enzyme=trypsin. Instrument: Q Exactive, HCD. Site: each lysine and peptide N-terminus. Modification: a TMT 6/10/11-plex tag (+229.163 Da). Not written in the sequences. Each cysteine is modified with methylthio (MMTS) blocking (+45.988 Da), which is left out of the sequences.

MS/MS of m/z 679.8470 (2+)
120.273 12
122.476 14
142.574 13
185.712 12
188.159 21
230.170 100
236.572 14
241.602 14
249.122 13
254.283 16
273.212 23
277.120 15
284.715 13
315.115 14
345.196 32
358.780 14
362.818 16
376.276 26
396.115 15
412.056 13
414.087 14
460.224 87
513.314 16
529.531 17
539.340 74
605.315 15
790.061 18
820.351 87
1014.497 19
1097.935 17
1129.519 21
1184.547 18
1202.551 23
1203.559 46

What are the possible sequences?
{"DDTSGDYK": "95%"}

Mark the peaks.
230.170 intact tag, 345.196 b1, 376.276 y1, 460.224 b2, 539.340 y2, 820.351 b6, 1014.497 y7

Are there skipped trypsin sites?
No missed cleavages.

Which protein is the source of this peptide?
Annexin (ANXA5, G1TED6), residues 302 to 309.